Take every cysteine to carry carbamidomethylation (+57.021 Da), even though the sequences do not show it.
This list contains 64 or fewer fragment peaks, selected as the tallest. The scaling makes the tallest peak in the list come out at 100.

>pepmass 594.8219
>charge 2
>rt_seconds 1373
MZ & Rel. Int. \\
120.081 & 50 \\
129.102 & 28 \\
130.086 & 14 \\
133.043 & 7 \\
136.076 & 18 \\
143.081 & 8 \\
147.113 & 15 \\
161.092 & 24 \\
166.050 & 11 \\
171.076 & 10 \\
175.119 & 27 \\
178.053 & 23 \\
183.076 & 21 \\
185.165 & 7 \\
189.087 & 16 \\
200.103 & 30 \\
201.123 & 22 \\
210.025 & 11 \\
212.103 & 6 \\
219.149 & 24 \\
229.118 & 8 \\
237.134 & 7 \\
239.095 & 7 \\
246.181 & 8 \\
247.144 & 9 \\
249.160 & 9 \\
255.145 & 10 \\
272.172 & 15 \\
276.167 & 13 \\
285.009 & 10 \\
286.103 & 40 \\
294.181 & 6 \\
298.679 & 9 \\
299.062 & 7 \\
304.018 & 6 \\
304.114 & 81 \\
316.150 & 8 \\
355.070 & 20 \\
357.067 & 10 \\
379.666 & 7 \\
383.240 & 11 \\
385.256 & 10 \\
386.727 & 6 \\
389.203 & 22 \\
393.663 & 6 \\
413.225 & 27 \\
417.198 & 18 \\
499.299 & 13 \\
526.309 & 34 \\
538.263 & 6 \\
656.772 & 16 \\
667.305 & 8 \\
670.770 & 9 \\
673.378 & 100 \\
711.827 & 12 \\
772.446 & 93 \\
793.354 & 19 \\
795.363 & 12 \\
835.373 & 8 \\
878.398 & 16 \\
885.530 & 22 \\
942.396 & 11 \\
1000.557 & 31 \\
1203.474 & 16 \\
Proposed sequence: TSDIVFLHTR
Chance of being right: 99%
Formula: C53H85N15O16
Theoretical neutral mass: 1187.6299 Da
Error: -0.5 ppm
Bond coverage: 8 of 9
Protein: Transducin-like enhancer protein 7 (TLE7, A0A1W2PR48)
Neutral mass: 1187.629 Da
Fragment ions: 120.081 imm(F); 161.092 a2; 171.076 b2-H2O; 175.119 y1; 189.087 b2; 201.123 int(DI-CO); 229.118 int(DI); 276.167 y2; 286.103 b3-H2O; 304.114 b3; 316.150 int(SDI); 386.727 y6^2; 389.203 a4; 413.225 y3; 417.198 b4; 526.309 y4; 673.378 y5; 772.446 y6; 885.530 y7; 1000.557 y8
Likely co-fragmented peptide: FVM[+15.9949]QEEFSR (2+, m/z 594.77): 247.144 b2; 538.263 y4; 667.305 y5; 795.363 y6; 942.396 y7

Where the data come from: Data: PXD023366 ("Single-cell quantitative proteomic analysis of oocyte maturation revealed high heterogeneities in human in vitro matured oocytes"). The material is from Homo sapiens. Sample conditions: material: oocyte (single cell); time: metaphase II; treatment: in vivo maturation. Digestion was done with trypsin. Measured on Q Exactive HF (HCD).